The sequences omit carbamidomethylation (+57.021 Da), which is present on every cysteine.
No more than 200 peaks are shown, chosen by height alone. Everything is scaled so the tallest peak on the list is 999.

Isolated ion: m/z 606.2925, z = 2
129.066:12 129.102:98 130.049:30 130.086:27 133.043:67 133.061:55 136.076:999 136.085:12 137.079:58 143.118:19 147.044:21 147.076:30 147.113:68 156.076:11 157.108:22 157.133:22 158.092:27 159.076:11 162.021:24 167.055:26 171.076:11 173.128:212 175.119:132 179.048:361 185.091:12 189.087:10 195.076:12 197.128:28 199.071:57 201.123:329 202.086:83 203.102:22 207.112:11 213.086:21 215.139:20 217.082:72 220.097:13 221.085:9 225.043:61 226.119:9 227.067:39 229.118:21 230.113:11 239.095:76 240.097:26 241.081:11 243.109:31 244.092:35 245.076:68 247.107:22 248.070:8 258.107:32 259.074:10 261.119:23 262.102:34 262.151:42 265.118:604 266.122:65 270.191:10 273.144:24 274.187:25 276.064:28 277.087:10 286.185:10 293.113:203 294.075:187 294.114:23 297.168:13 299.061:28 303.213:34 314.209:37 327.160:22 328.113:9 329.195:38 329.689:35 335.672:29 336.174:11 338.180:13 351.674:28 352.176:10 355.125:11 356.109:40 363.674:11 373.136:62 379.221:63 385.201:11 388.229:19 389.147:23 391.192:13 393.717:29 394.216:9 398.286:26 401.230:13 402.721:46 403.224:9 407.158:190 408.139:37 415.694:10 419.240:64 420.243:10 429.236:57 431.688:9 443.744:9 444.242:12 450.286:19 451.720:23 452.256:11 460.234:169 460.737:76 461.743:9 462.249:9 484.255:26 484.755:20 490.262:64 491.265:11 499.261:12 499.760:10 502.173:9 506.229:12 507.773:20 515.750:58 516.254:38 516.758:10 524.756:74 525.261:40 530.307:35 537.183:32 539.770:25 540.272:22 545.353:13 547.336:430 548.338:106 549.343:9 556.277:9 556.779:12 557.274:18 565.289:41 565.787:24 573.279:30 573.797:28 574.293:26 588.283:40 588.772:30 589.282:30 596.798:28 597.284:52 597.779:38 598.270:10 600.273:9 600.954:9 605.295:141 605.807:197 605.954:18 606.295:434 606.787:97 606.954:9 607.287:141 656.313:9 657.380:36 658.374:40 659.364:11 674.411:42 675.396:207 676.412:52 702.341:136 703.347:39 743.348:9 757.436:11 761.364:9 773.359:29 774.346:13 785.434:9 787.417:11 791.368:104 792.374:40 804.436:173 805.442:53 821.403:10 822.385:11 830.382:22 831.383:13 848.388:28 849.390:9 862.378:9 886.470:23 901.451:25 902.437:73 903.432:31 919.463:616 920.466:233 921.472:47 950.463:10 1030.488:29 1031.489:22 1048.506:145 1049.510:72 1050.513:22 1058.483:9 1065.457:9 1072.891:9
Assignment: YEN(deam)EQPFRK - 99%
PTMs: deamidation on N3
Formula: C54H78N14O18
Calculated monoisotopic mass: 1210.5619 Da
Cleavages seen: 8 of 8
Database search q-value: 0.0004
Taxon: Homo sapiens
Stretches of unproven order: none
Assignments: 129.102 (y1-H2O), 130.086 (y1-NH3), 136.076 (imm. Y), 137.079 (imm. Y iso1), 147.113 (y1), 217.082 (internal-EN(deam)-CO), 226.119 (internal-QP), 227.067 (internal-EN(deam)-H2O), 230.113 (internal-EQ-CO), 240.097 (internal-EQ-H2O), 245.076 (internal-EN(deam)), 258.107 (internal-EQ), 265.118 (a2), 266.122 (a2 iso1), 286.185 (y2-NH3), 293.113 (b2), 294.114 (b2 iso1), 303.213 (y2), 329.689 (y5-NH3(2+)), 355.125 (internal-N(deam)EQ-H2O), 373.136 (internal-N(deam)EQ), 393.717 (y6-H2O(2+)), 394.216 (y6-H2O(2+) iso1), 401.230 (internal-PFR), 402.721 (y6(2+)), 403.224 (y6(2+) iso1), 408.139 (b3), 450.286 (y3), 451.720 (y7-NH3(2+)), 460.234 (y7(2+)), 460.737 (y7(2+) iso1), 515.750 (y8-H2O(2+)), 516.254 (y8-H2O(2+) iso1), 516.758 (y8-H2O(2+) iso2), 524.756 (y8(2+)), 525.261 (y8(2+) iso1), 530.307 (y4-NH3), 537.183 (b4), 547.336 (y4), 548.338 (y4 iso1), 549.343 (y4 iso2), 597.284 (parent-H2O(2+)), 675.396 (y5), 787.417 (y6-NH3), 804.436 (y6), 805.442 (y6 iso1), 901.451 (y7-H2O), 902.437 (y7-NH3), 919.463 (y7), 920.466 (y7 iso1), 921.472 (y7 iso2), 1030.488 (y8-H2O), 1031.489 (y8-H2O iso1), 1048.506 (y8), 1049.510 (y8 iso1), 1050.513 (y8 iso2), 1065.457 (b8)

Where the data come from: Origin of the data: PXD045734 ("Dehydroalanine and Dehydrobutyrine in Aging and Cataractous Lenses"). The sample was sourced from Homo sapiens. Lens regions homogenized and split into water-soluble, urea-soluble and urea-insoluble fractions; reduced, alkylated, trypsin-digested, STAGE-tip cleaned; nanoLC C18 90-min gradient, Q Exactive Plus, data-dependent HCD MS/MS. Sample conditions: material: lens fiber cells; extract: urea-insoluble fraction; lens region: outer nucleus. Digest: trypsin. Which fragmentation method? HCD.